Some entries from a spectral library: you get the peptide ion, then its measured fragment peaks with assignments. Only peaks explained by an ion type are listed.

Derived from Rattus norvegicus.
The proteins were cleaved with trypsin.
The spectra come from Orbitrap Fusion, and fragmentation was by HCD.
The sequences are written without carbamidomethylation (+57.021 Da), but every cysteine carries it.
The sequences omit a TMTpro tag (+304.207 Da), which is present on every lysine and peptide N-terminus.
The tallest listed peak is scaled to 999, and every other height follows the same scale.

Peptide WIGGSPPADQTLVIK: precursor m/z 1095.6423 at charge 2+
266.150	72	int(PPA)
305.214	374	tag ion
381.177	263	int(PPAD)
451.320	844	y1+
463.299	432	a1+
491.294	999	b1+
509.235	141	int(PPADQ)
564.404	621	y2+
576.383	119	a2+
604.378	481	b2+
610.283	90	int(PPADQT)
661.399	178	b3+
663.472	286	y3+
693.420	247	y10++
718.421	273	b4+
776.557	122	y4+
777.458	287	a5+
787.442	169	b5-H2O+
805.453	774	b5+
877.604	109	y5+
988.636	61	y6-NH3+
1005.662	121	y6+
1070.595	56	b8+
1185.622	143	b9+
1288.780	66	y9+
1385.833	269	y10+
Confidence in the match: 0.99

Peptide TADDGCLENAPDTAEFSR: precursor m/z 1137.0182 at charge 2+
175.119	173	y1+
213.087	54	int(PD)
245.124	50	y2-NH3+
262.151	59	y2+
305.214	128	tag ion
314.135	51	int(PDT)
378.267	69	a1+
392.193	65	y3-NH3+
406.262	317	b1+
409.219	280	y3+
477.299	92	b2+
514.214	77	int(PDTAE)
538.262	65	y4+
592.326	291	b3+
609.299	81	y5+
666.320	52	y12-H2O++
692.337	51	y6-H2O+
707.353	445	b4+
710.347	999	y6+
764.375	72	b5+
896.409	81	a6+
905.401	57	y8-NH3+
922.426	285	y8+
924.404	170	b6+
993.463	152	y9+
1037.489	59	b7+
1090.480	58	y10-NH3+
1107.506	222	y10+
1128.012	94	prec-H2O++
1166.530	110	b8+
1236.548	81	y11+
1280.575	131	b9+
1349.633	53	y12+
1351.613	95	b10+
1566.684	378	y14+
1681.711	143	y15+
Confidence in the match: 0.99

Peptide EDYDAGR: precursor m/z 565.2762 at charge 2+
136.076	47	immonium Y
158.092	171	y1-NH3+
175.119	327	y1+
215.114	64	y2-NH3+
232.140	51	y2+
279.098	41	int(DY)
286.151	60	y3-NH3+
303.178	999	y3+
305.215	45	tag ion
394.124	41	int(DYD)
401.178	45	y4-NH3+
418.204	29	y4+
434.257	64	b1+
549.284	149	b2+
581.268	396	y5+
696.294	100	y6+
712.347	55	b3+
827.374	222	b4+
Confidence in the match: 0.99

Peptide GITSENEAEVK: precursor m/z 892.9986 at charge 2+
305.214	346	tag ion
362.236	554	b1+
447.325	275	a2+
451.320	999	y1+
475.320	378	b2+
550.388	451	y2+
576.367	291	b3+
663.400	146	b4+
679.431	251	y3+
750.467	313	y4+
764.446	70	a5+
792.442	230	b5+
879.509	113	y5+
883.992	77	prec-H2O++
884.488	97	prec-NH3++
906.485	186	b6+
993.553	135	y6+
1007.533	63	a7+
1035.527	373	b7+
1106.563	264	b8+
1209.629	98	y8+
1235.607	422	b9+
1310.676	101	y9+
1334.676	222	b10+
Confidence in the match: 0.99